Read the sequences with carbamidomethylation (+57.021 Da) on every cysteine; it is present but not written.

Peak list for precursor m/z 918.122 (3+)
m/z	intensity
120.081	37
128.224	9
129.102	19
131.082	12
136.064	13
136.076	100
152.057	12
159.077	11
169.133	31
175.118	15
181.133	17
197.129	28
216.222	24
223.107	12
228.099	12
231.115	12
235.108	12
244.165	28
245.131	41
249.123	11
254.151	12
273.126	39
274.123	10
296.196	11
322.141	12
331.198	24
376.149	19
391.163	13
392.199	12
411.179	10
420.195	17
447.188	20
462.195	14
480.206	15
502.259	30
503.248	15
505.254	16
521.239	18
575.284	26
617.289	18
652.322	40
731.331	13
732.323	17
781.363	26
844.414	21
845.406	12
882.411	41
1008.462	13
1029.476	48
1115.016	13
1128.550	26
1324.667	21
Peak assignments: 136.076 -> Imm-Y, 1029.476 -> y8, 882.411 -> y7, 652.322 -> y5, 120.081 -> Imm-F, 169.133 -> int. PV-CO, 197.129 -> int. PV, 575.284 -> b6-H2O, 1128.550 -> y9, 781.363 -> y6, 1324.667 -> y11, 447.188 -> int. PYDA, 376.149 -> int. PYD, 505.254 -> y4, 480.206 -> b5, 175.118 -> y1, 462.195 -> b5-H2O, 391.163 -> b4-H2O, 322.141 -> int. ASY, 228.099 -> b3-H2O, 235.108 -> int. YA, 131.082 -> a2, 296.196 -> int. PVV, 249.123 -> int. FT, 159.077 -> b2, 274.123 -> int. CI
Top candidate: SASYALFNKPYDAPVVFTEFGCIR (90%)
Modifications: only the fixed ones; Molecular formula: C128H186N30O36S; Calculated mass: 2751.3367 Da; Matched intensity: 57%; Bond coverage: 10 of 23; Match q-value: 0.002; Taxon: Planoprotostelium fungivorum

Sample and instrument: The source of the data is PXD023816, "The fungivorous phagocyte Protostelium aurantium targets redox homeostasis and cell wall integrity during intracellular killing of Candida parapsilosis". Species in the dataset: Lodderomyces parapsilosis and Planoprotostelium fungivorum. Conditions of this sample: material: amoeba trophozoite cytoplasmic granules; medium: 2 mM phosphate buffer with Candida parapsilosis as food; extract: 2% acetic acid extract of membrane pellet, 10 kDa concentrated. Enzymatic digestion was performed using trypsin. Run on Q Exactive HF.